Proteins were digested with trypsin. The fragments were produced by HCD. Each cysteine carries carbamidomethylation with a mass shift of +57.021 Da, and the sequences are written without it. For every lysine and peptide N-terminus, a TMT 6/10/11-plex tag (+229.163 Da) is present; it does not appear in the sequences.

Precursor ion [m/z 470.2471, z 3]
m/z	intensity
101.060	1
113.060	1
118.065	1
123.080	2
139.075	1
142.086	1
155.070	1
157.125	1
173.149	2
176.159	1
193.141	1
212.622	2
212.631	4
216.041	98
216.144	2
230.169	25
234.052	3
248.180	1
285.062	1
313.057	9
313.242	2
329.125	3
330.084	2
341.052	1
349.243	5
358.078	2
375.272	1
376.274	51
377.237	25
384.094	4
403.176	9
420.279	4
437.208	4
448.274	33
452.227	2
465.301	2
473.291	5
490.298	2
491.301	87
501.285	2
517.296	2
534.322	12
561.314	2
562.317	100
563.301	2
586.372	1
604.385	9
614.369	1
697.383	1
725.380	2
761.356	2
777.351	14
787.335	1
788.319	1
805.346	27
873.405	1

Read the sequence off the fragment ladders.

At charge 3+, a precursor m/z of 470.2471 gives a neutral mass of 1407.719 Da.

The y series is read from the C-terminus and starts from water plus a proton (19.018):
y1 376.274: +357.256 = K(+229.16)
y2 491.301: +115.027 = D
y3 604.385: +113.084 = L/I
Going from the last y ion to the whole peptide (MH+): 804.34 = an unresolved gap

b ladder as read from the N-terminus, with a proton (1.007) as the base:
b1 377.237: +376.230 = F with the terminal +229.16
b2 448.274: +71.037 = A
b3 562.317: +114.043 = N
b4 805.346: +243.029 = Y(+79.97)
Step from the final b ion to the whole peptide (MH+ - H2O): 585.37 = an unresolved gap

The peptide that matches is FANY[+79.9663]IDK, with a calculated mass of 1407.721 Da. Telling L from I takes more than these masses.

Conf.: very strong
Peak identities:
376.274 → y1
491.301 → y2
604.385 → y3
377.237 → b1
448.274 → b2
562.317 → b3
805.346 → b4
473.291 → y2-H2O
586.372 → y3-H2O
787.335 → b4-H2O
788.319 → b4-NH3
349.243 → a1
420.279 → a2
534.322 → a3
777.351 → a4
330.084 → internal-NY[+79.9663]-CO
358.078 → internal-NY[+79.9663]
216.041 → immonium Y(ph)
230.169 → cleaved tag